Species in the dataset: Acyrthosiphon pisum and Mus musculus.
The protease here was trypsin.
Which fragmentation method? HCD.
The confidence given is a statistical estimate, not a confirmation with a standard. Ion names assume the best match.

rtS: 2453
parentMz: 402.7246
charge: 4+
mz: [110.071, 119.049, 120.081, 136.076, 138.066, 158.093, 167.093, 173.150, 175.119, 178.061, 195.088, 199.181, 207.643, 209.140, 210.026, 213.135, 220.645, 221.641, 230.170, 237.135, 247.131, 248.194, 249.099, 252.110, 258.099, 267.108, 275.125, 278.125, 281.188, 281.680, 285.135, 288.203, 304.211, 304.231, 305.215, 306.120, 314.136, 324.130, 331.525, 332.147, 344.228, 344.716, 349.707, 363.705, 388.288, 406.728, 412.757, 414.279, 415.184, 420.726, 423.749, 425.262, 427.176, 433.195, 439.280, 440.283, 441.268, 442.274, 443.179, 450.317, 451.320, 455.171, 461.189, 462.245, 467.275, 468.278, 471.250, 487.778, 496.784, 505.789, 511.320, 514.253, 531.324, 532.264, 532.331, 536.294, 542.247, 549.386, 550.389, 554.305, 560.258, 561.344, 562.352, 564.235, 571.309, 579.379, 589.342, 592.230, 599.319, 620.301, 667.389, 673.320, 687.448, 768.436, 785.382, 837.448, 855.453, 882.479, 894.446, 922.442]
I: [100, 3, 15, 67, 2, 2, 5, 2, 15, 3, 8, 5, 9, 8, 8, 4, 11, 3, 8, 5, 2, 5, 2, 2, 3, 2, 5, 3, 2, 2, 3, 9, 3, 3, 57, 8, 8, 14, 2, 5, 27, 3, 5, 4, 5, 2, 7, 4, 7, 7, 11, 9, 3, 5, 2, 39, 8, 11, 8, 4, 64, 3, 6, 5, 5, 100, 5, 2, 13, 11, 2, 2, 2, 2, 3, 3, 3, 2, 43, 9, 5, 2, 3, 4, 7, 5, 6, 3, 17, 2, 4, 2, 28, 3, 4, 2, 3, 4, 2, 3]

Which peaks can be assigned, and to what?
110.07 imm. H; 120.08 imm. F; 158.09 y1-NH3+; 175.12 y1+; 213.14 y3++; 221.64 b1++; 288.20 y2+; 305.22 intact tag; 363.71 b3++; 414.28 a1+; 420.73 b4++; 425.26 y3+; 442.27 b1+; 462.25 b5-H2O++; 471.25 b5++; 536.29 y4-H2O+; 554.31 y4+; 561.34 a2+; 589.34 b2+; 667.39 y5+; 768.44 y6+; 882.48 y7+

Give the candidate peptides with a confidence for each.
[TMTpro]-HFHNTLEHLR
Confidence in the match: secure
Other possibilities: nothing close

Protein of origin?
Vacuolar protein sorting-associated protein 35 (Vps35, Q9EQH3, Mus musculus), residues 769 to 778.

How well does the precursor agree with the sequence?
Expected m/z 402.7236; deviation +2.5 ppm.

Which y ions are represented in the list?
y1, y2, y3, y4, y5, y6 and y7.